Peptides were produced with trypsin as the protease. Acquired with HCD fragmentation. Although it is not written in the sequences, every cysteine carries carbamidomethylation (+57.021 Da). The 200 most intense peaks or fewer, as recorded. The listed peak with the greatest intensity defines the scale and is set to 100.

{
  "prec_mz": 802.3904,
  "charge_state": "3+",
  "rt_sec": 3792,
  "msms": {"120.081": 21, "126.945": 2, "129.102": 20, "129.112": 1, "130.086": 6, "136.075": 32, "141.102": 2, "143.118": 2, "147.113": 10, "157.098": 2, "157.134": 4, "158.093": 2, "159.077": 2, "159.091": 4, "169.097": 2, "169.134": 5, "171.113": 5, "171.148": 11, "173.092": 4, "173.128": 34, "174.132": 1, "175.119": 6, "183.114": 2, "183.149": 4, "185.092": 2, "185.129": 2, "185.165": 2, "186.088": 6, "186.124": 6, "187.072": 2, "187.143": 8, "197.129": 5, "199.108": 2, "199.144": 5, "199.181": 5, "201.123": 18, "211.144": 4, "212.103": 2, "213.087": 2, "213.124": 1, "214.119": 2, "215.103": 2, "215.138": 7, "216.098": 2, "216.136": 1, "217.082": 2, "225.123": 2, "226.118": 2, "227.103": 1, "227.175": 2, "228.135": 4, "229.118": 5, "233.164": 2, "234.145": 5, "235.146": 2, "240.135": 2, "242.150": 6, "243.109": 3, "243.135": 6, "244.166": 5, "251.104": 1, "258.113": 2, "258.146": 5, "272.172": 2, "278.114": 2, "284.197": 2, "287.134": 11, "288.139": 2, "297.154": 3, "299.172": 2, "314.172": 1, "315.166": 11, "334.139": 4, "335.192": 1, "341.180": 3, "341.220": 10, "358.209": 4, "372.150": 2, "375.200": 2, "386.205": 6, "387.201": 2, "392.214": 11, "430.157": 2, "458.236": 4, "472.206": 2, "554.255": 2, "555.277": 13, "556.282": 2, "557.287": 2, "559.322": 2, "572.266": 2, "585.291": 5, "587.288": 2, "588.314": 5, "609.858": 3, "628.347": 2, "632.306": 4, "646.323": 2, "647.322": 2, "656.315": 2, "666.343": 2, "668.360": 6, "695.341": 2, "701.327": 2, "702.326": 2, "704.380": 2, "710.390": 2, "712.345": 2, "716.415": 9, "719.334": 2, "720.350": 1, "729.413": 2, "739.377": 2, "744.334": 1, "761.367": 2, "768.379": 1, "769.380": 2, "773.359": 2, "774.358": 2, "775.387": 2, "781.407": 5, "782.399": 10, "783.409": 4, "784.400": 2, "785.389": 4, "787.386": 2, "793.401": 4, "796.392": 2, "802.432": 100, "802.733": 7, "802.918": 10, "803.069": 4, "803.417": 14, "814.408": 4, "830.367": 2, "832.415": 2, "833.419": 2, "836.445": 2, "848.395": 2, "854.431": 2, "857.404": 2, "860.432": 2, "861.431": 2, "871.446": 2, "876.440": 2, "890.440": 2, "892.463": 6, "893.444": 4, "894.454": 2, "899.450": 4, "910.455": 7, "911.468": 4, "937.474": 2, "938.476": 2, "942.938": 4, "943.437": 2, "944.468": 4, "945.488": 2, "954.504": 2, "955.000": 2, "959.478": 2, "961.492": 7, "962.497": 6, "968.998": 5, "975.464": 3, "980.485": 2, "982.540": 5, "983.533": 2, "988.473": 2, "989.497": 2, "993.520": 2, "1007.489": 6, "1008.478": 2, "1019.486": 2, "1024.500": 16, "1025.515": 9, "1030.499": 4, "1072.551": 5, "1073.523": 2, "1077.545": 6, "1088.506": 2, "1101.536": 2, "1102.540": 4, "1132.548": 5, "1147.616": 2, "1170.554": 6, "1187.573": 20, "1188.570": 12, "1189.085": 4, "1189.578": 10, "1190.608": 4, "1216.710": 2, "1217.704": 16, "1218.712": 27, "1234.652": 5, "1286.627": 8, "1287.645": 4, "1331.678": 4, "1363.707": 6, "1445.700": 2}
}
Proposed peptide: SINAGEFIESAVYNQNLYGTSK
Match probability: 0.99
Mods: none; Theoretical neutral mass: 2404.1547 Da; Cleavages seen: 17 of 21; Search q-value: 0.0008; Measured neutral mass: 2404.149 Da
Annotation: 147.113 = y1+; 234.145 = y2+; 335.192 = y3+; 392.214 = y4+; 555.277 = y5+; 668.360 = y6+; 782.399 = y7+; 910.455 = y8+; 1024.500 = y9+; 1187.573 = y10+; 1286.627 = y11+; 787.386 = y14++; 201.123 = b2+; 315.166 = b3+; 386.205 = b4+; 572.266 = b6+; 719.334 = b7+; 832.415 = b8+; 129.102 = y1-H2O+; 130.086 = y1-NH3+; 216.136 = y2-H2O+; 159.091 = y3-H2O++; 892.463 = y8-H2O+; 893.444 = y8-NH3+; 1007.489 = y9-NH3+; 1170.554 = y10-NH3+; 585.291 = y10-H2O++; 183.114 = b2-H2O+; 297.154 = b3-H2O+; 554.255 = b6-H2O+; 701.327 = b7-H2O+; 814.408 = b8-H2O+; 1101.536 = b11-H2O+; 173.128 = a2+; 358.209 = a4+; 796.392 = prec-H2O+++; 143.118 = internal AV-CO; 158.093 = internal NA-CO; 159.077 = internal SA; 171.113 = internal AV; 186.088 = internal NA; 187.072 = internal GE; 215.138 = internal IE-CO; 217.082 = internal ES; 225.123 = internal IE-H2O; 228.135 = internal IN; 240.135 = internal SAV-H2O; 243.109 = internal NQ; 243.135 = internal IE; 258.146 = internal SAV; 278.114 = internal YN; 299.172 = internal INA; 334.139 = internal GEF; 372.150 = internal NAGE; 120.081 = Imm-F; 136.075 = Imm-Y; 174.132 = a2+ isotope; 235.146 = y2+ isotope; 556.282 = y5+ isotope; 783.409 = y7+ isotope; 833.419 = b8+ isotope; 894.454 = y8-NH3+ isotope; 1188.570 = y10+ isotope; 1189.578 = y10+ 2nd isotope